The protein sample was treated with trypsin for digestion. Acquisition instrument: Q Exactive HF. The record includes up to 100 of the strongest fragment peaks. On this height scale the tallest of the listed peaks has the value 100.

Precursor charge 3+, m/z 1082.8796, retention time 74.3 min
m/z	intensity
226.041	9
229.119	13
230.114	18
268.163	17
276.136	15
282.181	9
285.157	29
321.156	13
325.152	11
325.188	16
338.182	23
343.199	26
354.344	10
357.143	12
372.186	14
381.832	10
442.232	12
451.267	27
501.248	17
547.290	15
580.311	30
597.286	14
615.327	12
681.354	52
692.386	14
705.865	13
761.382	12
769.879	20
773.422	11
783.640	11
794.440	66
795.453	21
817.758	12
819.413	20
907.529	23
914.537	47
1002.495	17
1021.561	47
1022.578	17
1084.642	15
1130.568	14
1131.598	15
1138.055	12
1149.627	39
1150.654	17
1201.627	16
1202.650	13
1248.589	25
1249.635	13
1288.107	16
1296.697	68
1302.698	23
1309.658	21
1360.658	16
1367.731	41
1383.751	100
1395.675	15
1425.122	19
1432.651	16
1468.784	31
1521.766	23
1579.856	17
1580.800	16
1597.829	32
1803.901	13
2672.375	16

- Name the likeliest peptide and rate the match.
  NGLSFIETSALDSTNVETAFQNILTEIYR
Assignment confidence: secure

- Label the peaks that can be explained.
  - 338.18: y2
- 451.27: y3
- 580.31: y4
- 681.35: y5
- 794.44: y6
- 907.53: y7
- 1021.56: y8
- 1149.63: y9
- 1296.70: y10
- 1367.73: y11
- 1468.78: y12
- 1597.83: y13
- 285.16: b3
- 372.19: b4
- 761.38: b7
- 1248.59: b12
- 321.16: y2-NH3
- 1131.60: y9-H2O
- 1580.80: y13-NH3
- 501.25: b5-H2O
- 1002.50: b10-H2O
- 229.12: int LD
- 276.14: int FQ

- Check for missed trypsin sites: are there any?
  Missed sites: 0.

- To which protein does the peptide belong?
  Ras-related protein Rab-11A (HERILL_LOCUS7190, A0A7R8YT32, Hermetia illucens), residues 146 to 174.

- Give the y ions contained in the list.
  y2, y3, y4, y5, y6, y7, y8, y9, y10, y11, y12 and y13.

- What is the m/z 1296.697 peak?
  m/z 1296.697, ion y10, the last 10 residues (FQNILTEIYR), charge 1+.